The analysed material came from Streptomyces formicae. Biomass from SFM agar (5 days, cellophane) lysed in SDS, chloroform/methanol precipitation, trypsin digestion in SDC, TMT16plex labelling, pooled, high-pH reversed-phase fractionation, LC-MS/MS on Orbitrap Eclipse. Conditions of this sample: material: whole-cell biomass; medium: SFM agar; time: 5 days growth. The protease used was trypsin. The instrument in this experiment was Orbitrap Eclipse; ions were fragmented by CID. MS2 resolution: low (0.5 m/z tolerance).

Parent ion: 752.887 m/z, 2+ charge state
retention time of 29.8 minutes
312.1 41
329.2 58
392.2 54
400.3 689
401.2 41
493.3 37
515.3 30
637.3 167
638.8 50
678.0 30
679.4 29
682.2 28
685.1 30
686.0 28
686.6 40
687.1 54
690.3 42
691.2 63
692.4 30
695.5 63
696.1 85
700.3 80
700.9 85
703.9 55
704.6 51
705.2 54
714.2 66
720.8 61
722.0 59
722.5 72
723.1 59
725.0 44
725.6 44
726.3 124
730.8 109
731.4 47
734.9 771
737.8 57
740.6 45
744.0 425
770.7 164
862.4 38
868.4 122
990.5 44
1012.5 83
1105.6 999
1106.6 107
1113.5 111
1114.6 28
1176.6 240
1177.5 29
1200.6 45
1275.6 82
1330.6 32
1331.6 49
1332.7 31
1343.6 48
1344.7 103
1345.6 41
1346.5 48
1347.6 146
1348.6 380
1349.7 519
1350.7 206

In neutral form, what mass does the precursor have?
The m/z less the proton mass (1.00728), all multiplied by 2, is 1503.759 Da.

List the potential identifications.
{"(tmtpro)-STGSPQQDAPGR": "very strong"}

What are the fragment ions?
* 312.1 = y3-NH3
* 329.2 = y3
* 392.2 = b1
* 400.3 = y4
* 401.2 = y4 isotope
* 493.3 = b2
* 515.3 = y5
* 637.3 = b4
* 744.0 = precursor-H2O++
* 862.4 = b6
* 868.4 = y8
* 990.5 = b7
* 1012.5 = y10
* 1105.6 = b8
* 1106.6 = b8 isotope
* 1113.5 = y11
* 1114.6 = y11 isotope
* 1176.6 = b9
* 1177.5 = b9 isotope
* 1330.6 = b11

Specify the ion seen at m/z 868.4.
You are looking at y8 at m/z 868.4, which corresponds to the last 8 residues (PQQDAPGR), charge 1+.

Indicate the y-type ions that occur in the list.
y3, y4, y5, y8, y10 and y11.

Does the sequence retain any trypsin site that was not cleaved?
No missed sites.

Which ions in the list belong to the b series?
b1, b2, b4, b6, b7, b8, b9 and b11.